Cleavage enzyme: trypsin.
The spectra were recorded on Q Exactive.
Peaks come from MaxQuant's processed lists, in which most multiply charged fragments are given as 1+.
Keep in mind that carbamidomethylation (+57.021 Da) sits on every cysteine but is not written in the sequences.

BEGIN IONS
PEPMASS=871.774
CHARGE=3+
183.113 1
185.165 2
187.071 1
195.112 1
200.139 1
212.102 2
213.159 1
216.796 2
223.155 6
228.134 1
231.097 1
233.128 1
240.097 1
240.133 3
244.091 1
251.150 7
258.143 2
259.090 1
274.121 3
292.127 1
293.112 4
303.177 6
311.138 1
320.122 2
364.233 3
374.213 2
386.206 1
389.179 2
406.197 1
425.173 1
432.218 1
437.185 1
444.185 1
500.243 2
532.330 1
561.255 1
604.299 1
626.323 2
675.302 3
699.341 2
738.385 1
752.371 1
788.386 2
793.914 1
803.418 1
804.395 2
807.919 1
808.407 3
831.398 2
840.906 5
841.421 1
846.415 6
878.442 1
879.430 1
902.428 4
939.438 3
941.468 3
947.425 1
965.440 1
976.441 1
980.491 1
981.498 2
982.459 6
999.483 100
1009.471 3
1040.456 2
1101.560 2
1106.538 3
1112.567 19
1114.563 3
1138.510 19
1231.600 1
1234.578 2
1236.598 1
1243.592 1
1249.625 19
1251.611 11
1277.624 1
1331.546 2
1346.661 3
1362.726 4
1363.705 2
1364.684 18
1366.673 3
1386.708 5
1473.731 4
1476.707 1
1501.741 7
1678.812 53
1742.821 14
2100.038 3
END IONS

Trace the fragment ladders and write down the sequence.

A precursor at m/z 871.774 with charge 3+ means a neutral mass of 2612.300 Da.

y ladder (C-terminus first), start = water + proton (19.018):
y2 303.177: +284.159 = a mass that would fit Q + R
y3 432.218: +129.041 = E
y4 561.255: +129.037 = E
y5 675.302: +114.047 = N
y6 788.386: +113.084 = L/I
y7 902.428: +114.042 = N
y8 999.483: +97.055 = P
y9 1112.567: +113.084 = L/I
y10 1249.625: +137.058 = H
y11 1362.726: +113.101 = L/I
Whole peptide (MH+) minus the last y ion: 1250.58 = a gap that this step does not resolve

b fragments, read from the N-terminus, starting with one proton (1.007):
b2 258.143: +257.136 = a mass that would fit A + W, or E + K, or R + T
b3 386.206: +128.063 = Q
b? 699.341: +313.135 = a gap that this step does not resolve
b? 846.415: +147.074 = F
b? 1009.471: +163.056 = Y
b? 1138.510: +129.039 = E
b? 1251.611: +113.101 = L/I
b? 1364.684: +113.073 = L/I
b? 1501.741: +137.057 = H

The steps fix <gap 257.136>Q<gap 313.135>FYELLHLPNLNEE<gap 284.159>, where a mass stands for residues that they leave open. L stands for leucine or isoleucine, which have the same mass.

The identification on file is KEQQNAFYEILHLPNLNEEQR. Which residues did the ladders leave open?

KE accounts for the 257.136 gap (calc. 257.138).
QNA accounts for the 313.135 gap (calc. 313.139).
QR accounts for the 284.159 gap (calc. 284.160).
Its calculated mass is 2612.298 Da, and the precursor gives 2612.300.

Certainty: 0.99
Ion assignments:
  303.18 y2
  432.22 y3
  561.26 y4
  675.30 y5
  788.39 y6
  902.43 y7
  999.48 y8
  500.24 y8^2+
  1112.57 y9
  1249.63 y10
  1362.73 y11
  2100.04 y17
  1114.56 y18^2+
  258.14 b2
  386.21 b3
  699.34 b6
  846.42 b7
  1009.47 b8
  1138.51 b9
  1251.61 b10
  1364.68 b11
  1501.74 b12
  807.92 b13^2+
  982.46 y8-17
  1231.60 y10-18
  793.91 y13-18^2+
  240.13 b2-18
  1234.58 b10-17
  1346.66 b11-18
  200.14 internal NL-28
  212.10 internal PN
  223.16 internal LH-28
  228.13 internal NL
  231.10 internal EE-28
  244.09 internal NE
  251.15 internal LH
  259.09 internal EE
  293.11 internal YE
  311.14 internal FY
  364.23 internal ILH
  406.20 internal YEI